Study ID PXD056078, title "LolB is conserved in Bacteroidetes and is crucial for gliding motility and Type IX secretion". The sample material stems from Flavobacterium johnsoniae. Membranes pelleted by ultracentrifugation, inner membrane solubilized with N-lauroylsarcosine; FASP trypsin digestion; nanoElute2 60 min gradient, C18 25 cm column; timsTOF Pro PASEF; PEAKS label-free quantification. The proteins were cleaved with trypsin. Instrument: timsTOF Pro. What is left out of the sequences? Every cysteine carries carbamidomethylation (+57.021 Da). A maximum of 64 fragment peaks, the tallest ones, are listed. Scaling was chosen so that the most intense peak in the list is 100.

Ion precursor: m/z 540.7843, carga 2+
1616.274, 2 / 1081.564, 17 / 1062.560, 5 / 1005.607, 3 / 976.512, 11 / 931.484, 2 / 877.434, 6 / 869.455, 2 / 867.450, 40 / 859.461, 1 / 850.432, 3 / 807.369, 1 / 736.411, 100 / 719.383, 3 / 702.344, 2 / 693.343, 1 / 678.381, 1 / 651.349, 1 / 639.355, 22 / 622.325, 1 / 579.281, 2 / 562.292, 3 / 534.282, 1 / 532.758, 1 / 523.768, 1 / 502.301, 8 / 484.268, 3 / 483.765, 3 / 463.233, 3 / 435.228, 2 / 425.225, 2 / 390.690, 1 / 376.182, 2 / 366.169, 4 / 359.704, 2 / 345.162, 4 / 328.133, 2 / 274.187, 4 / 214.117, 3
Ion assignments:
y2: 274.187
y4: 502.301
y5: 639.355
y6: 736.411
y7: 867.450
y8++: 483.765
b2: 214.117
b3: 345.162
b5: 579.281
b7: 807.369
y5-NH3: 622.325
y6-NH3: 719.383
y6-H2O++: 359.704
y7-NH3: 850.432
y7-H2O++: 425.225
b3-NH3: 328.133
internal-PHVE: 463.233
Peptide call: NVMPHVEVR [confident]
Modifications: none; Chemical formula: C46H77N15O13S; Precursor error: -0.5 ppm; Observed mass: 1079.554 Da; Peptide ends: one end was not made by the enzyme; Stretches of unproven order: V6-E7, V8-R9